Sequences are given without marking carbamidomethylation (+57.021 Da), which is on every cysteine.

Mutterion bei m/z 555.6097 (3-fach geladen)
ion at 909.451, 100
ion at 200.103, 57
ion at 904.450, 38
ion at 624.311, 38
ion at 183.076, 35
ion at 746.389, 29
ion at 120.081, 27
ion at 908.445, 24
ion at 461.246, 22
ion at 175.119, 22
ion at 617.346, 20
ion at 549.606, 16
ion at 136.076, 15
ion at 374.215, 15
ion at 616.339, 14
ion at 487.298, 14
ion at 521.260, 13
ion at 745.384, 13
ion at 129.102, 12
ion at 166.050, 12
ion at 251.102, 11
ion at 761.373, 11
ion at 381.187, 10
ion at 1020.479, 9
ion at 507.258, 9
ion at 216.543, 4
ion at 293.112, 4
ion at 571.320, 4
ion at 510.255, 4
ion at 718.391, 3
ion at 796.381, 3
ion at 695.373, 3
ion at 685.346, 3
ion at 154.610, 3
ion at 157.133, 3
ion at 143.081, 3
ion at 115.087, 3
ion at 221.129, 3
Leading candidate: IRAETFADHYSQAR
Certainty: tentative
Could also be: LRAETFADHYSQAR, tentative
The I/L forms fit the peaks equally well.
Precursor neutral mass: 1663.807 Da
Labelled peaks for the first candidate: 120.081 [immonium F], 136.076 [immonium Y], 175.119 [y1+], 374.215 [y3+], 381.187 [y6++], 461.246 [y4+], 521.260 [b9++], 549.606 [prec-H2O+++], 571.320 [b5+], 624.311 [y5+], 718.391 [b6+], 761.373 [y6+], 904.450 [b8+]
Apparently also in the isolation window: AQYEEIAQR, charge 2, m/z 554.27; its peaks: 200.103 [b2+], 487.298 [y4+], 616.339 [y5+], 745.384 [y6+], 908.445 [y7+]

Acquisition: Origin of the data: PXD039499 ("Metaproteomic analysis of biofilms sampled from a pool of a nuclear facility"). Sample details: organism: biofilm bacterial community (Sphingomonas, Caulobacter, Acidovorax); material: biofilm scraped from pool wall; setting: storage pool for radioactive materials in a nuclear facility. Enzyme used for proteolysis: trypsin. The instrument was Q Exactive HF.